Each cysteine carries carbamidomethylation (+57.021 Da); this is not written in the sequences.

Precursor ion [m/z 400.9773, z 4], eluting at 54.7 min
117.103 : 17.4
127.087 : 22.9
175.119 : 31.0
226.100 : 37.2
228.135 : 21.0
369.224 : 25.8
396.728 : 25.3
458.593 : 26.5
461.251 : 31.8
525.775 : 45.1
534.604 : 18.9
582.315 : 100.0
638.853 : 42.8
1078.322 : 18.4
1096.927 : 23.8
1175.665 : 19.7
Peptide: VQPLLEEARDKFR (confidence 0.99)
Explained intensity: 64% | Bond coverage: 7 of 12 | From protein: Apolipoprotein A-I (APOA1, A0A6J0TLI1) | Neutral mass: 1599.880 Da | Order taken from the database: V1-Q2, A8-F12
Fragment ions:
117.103 : 17.4 <unassigned>
127.087 : 22.9 <unassigned>
175.119 : 31.0 <y(1)+>
226.100 : 37.2 <unassigned>
228.135 : 21.0 <b(2)+>
369.224 : 25.8 <unassigned>
396.728 : 25.3 <y(6)++>
458.593 : 26.5 <y(11)+++>
461.251 : 31.8 <y(7)++>
525.775 : 45.1 <y(8)++>
534.604 : 18.9 <unassigned>
582.315 : 100.0 <y(9)++>
638.853 : 42.8 <y(10)++>
1078.322 : 18.4 <unassigned>
1096.927 : 23.8 <unassigned>
1175.665 : 19.7 <unassigned>

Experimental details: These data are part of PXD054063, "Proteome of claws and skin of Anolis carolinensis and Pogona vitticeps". The study's record names Anolis carolinensis and Pogona vitticeps. Sample conditions: material: back skin. Protein cleavage by trypsin. These are HCD spectra acquired on Orbitrap Exploris 480.